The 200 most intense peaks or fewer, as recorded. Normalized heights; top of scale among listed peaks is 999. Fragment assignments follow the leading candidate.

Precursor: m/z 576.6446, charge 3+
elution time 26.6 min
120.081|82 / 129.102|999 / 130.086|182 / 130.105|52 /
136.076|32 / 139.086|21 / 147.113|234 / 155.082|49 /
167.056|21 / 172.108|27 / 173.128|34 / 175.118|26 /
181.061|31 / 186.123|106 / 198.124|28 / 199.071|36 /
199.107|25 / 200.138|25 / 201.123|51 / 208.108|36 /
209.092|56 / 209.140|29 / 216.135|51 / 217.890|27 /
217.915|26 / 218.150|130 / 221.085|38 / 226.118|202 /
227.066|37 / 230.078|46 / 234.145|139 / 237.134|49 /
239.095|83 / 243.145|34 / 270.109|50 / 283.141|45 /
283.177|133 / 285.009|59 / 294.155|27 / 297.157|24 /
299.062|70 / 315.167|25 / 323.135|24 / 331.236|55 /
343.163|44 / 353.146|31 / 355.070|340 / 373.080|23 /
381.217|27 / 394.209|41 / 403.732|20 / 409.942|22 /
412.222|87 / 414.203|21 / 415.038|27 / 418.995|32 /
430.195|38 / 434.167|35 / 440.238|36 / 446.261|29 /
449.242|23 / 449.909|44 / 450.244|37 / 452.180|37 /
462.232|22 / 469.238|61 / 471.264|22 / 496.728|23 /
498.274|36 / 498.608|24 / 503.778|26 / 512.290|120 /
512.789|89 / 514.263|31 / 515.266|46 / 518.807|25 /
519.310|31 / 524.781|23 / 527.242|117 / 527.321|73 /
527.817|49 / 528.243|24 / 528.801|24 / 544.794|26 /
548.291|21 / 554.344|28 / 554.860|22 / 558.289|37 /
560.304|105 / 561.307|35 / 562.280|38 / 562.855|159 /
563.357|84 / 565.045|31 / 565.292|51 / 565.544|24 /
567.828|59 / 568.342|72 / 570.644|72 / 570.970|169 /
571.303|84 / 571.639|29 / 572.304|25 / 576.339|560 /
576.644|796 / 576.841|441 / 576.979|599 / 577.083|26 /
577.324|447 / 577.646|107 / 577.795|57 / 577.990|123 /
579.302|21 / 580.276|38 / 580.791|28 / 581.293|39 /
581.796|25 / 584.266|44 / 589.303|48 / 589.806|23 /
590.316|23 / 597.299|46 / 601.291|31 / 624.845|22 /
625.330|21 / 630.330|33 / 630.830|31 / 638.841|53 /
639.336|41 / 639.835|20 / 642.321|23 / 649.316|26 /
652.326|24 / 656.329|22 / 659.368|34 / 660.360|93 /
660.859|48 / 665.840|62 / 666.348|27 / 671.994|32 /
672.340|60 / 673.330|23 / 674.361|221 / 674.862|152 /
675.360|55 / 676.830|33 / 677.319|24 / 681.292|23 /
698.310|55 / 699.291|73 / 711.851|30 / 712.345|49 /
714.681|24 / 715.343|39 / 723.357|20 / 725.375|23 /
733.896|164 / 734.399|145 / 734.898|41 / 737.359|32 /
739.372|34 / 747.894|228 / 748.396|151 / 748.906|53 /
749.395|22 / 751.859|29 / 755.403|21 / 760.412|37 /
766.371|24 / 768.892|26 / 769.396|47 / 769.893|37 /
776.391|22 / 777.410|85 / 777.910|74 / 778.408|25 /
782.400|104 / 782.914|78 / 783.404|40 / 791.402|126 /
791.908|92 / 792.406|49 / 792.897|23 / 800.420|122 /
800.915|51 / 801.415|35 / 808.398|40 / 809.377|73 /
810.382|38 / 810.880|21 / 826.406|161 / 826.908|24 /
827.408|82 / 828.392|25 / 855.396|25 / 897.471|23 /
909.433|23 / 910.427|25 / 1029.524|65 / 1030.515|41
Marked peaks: {"147.113": "y1 +K", "234.145": "y2 +S", "381.217": "y3 +F", "514.263": "b4", "642.321": "b5 +Q", "755.403": "b6 +I", "524.781": "b8(2+) +HR", "589.303": "b9(2+) +E", "638.841": "b10(2+) +V", "674.361": "b11(2+) +A", "747.894": "b12(2+) +F", "791.402": "b13(2+) +S", "129.102": "y1-18", "130.086": "y1-17", "216.135": "y2-18", "777.410": "y13-18(2+)", "580.791": "b9-17(2+)", "630.330": "b10-17(2+)", "665.840": "b11-17(2+)", "782.400": "b13-18(2+)", "570.644": "parent-18(3+)", "570.970": "parent-17(3+)", "576.644": "parent(3+)", "120.081": "immonium F", "130.105": "y1-18 13C", "571.303": "parent-17(3+) 13C", "571.639": "parent-17(3+) 13C2", "576.979": "parent(3+) 13C", "581.293": "b9-17(2+) 13C", "581.796": "b9-17(2+) 13C2", "589.806": "b9(2+) 13C", "630.830": "b10-17(2+) 13C", "674.862": "b11(2+) 13C", "675.360": "b11(2+) 13C2", "748.396": "b12(2+) 13C", "777.910": "y13-18(2+) 13C", "778.408": "y13-18(2+) 13C2", "791.908": "b13(2+) 13C", "792.406": "b13(2+) 13C2"}
Call: REVEQIHREVAFSK [high, 90%]
Modifications: none | Elemental formula: C75H122N24O23 | Mass error: +0.3 ppm | Bonds covered: 9 of 13 | Precursor neutral mass: 1726.912 Da

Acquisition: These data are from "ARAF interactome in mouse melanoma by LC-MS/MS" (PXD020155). Sample organism: Mus musculus. The sample: strain: NRAS-mutated mouse melanoma cells; material: cultured melanoma cells; medium: HAM F-12 with 10% fetal bovine serum; extract: anti-ARAF immunoprecipitation, on-bead tryptic digest. The protease here was trypsin. Tandem mass spectra were obtained on Q Exactive HF-X by means of HCD fragmentation.